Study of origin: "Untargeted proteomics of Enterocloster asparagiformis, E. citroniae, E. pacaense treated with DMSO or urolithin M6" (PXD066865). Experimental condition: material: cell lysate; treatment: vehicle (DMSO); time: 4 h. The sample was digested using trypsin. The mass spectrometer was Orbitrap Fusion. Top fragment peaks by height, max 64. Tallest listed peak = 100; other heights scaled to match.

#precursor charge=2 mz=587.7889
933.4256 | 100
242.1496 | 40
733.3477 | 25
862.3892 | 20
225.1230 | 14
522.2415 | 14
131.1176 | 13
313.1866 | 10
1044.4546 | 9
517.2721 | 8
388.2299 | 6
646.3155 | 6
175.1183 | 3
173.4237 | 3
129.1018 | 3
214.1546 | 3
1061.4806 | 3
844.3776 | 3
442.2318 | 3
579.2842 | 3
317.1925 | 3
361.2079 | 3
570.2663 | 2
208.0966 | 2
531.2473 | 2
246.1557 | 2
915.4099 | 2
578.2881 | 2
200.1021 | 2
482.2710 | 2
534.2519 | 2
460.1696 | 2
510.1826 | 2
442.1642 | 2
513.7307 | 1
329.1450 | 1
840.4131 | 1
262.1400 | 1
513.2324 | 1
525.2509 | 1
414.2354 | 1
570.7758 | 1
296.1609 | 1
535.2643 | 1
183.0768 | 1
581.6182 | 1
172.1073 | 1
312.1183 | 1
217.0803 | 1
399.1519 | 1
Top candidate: IQAESEEAAAR [0.99]
Mods: none
Elemental formula: C47H79N15O20
Calculated monoisotopic mass: 1173.5626 Da
Mass error: +0.6 ppm
Bond coverage: 10 of 10
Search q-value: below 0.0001
From protein: Putative ATP synthase, subunit E (CLOSTASPAR_06222, C0DAB9)
Position in protein: 11-21
Taxon: [Clostridium] asparagiforme
Residues whose order the peaks leave open: none
Peak annotations:
m/z 172.11: internal QA-CO
m/z 175.12: y1
m/z 200.10: internal QA
m/z 214.15: a2
m/z 217.08: internal ES
m/z 225.12: b2-NH3
m/z 242.15: b2
m/z 246.16: y2
m/z 296.16: b3-NH3
m/z 313.19: b3
m/z 317.19: y3
m/z 329.15: internal QAE
m/z 388.23: y4
m/z 414.24: a4
m/z 442.23: b4
m/z 517.27: y5
m/z 522.24: y10-H2O++
m/z 531.25: y10++
m/z 646.32: y6
m/z 733.35: y7
m/z 844.38: y8-H2O
m/z 862.39: y8
m/z 915.41: y9-H2O
m/z 933.43: y9
m/z 1044.45: y10-NH3
m/z 1061.48: y10